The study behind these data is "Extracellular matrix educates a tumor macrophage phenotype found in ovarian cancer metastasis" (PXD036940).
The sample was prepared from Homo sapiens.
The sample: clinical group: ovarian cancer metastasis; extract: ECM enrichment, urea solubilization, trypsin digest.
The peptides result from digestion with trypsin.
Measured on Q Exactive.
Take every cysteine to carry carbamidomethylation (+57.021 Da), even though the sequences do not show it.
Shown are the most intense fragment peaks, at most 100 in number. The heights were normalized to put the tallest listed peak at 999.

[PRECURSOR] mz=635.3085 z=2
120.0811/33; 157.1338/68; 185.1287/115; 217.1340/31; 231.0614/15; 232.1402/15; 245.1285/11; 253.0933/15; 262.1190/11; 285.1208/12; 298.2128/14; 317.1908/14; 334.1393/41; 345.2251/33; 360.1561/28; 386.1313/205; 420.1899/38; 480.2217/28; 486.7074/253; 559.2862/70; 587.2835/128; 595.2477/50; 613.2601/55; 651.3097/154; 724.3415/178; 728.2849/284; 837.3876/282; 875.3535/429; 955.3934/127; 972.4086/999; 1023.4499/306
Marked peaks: 972.4086 = y(8); 875.3535 = y(7); 728.2849 = y(6); 486.7074 = y(8)^2; 386.1313 = y(3); 724.3415 = internal PFDNLH; 587.2835 = internal PFDNL; 185.1287 = b(2); 157.1338 = a(2); 613.2601 = y(5); 595.2477 = y(5)-H2O; 120.0811 = imm(F); 217.1340 = internal PF-CO; 480.2217 = internal DNLH; 360.1561 = internal PFD; 253.0933 = internal HD; 231.0614 = y(2)-H2O; 298.2128 = b(3); 245.1285 = internal PF
Best hit: ALLPFDNLHDD
Reliability: 99%
Also possible: none
Theoretical neutral mass: 1268.6037 Da
Precursor error: -1.0 ppm
Matched intensity: 73%
Bonds covered: 6 of 10
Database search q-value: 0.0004